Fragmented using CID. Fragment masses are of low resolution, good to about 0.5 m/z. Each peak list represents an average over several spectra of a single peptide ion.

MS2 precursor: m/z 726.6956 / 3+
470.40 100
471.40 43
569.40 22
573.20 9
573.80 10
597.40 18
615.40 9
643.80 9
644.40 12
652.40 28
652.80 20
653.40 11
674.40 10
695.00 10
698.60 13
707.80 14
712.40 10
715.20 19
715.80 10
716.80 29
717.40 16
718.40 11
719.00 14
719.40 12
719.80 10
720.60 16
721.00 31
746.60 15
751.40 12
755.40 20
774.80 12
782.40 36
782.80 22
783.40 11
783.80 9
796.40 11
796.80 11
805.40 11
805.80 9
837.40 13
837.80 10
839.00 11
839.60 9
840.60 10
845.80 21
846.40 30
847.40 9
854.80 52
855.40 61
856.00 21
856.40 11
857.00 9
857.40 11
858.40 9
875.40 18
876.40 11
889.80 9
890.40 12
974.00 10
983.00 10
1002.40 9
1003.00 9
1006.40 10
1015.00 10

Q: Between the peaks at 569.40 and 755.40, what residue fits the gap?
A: That is a gap of 186.00, so it matches tryptophan (W) (residue mass 186.08).

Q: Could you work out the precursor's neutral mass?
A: 2177.065 Da, calculated as (m/z − 1.00728) × 3.

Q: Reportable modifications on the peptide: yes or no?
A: Yes (oxidation on M12).

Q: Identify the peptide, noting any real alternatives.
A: TLWTIMEGTDQM[Oxidation]WVPVVR, 99%

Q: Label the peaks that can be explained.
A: y4 (470.40), b14++ (854.80), y4 13C (471.40), y13++ (782.40), precursor-H2O+++ (721.00), y11++ (652.40), y5 (569.40), y6 (755.40), b7 (875.40), b5-H2O (597.40), b13++ (805.40), b7 13C (876.40), y14++ (839.00), b12++ (712.40), b5 (615.40)

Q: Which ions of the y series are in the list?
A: y4, y5, y6, y11, y13 and y14.